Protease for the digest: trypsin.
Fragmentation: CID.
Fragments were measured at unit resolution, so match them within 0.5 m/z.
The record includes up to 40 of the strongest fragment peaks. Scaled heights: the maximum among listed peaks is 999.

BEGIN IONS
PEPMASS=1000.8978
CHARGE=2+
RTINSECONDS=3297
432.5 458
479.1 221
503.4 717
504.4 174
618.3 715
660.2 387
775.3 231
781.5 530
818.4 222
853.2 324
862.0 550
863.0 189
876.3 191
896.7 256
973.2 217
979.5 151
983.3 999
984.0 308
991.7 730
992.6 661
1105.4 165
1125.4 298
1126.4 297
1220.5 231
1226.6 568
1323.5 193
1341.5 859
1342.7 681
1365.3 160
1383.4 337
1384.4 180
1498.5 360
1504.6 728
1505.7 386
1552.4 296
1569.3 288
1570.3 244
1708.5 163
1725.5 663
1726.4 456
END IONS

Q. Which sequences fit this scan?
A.
1. DYSMYDTDNDYDAGVTR: 99%

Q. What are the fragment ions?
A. 432.5 (y4), 503.4 (y5 +A), 618.3 (y6 +D), 781.5 (y7 +Y), 896.7 (y8 +D), 1125.4 (y10 +DN), 1226.6 (y11 +T), 1341.5 (y12 +D), 1504.6 (y13 +Y), 818.4 (y14^2+ +M), 862.0 (y15^2+ +S), 660.2 (b5), 775.3 (b6 +D), 876.3 (b7 +T), 1105.4 (b9 +DN), 1220.5 (b10 +D), 1383.4 (b11 +Y), 1498.5 (b12 +D), 1569.3 (b13 +A), 1725.5 (b15 +GV), 1323.5 (y12-H2O), 479.1 (b4-H2O), 973.2 (b8-H2O), 1365.3 (b11-H2O), 1552.4 (b13-NH3), 1708.5 (b15-NH3), 991.7 (p-H2O^2+), 504.4 (y5 13C), 1342.7 (y12 13C), 1384.4 (b11 13C), 1505.7 (y13 13C), 1570.3 (b13 13C), 1726.4 (b15 13C)

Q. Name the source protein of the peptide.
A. ABC-type glycerol-3-phosphate transport system, substrate-binding protein (SAMN02745229_00490, A0A1M5T5D0, Butyrivibrio fibrisolvens), residues 373 to 389.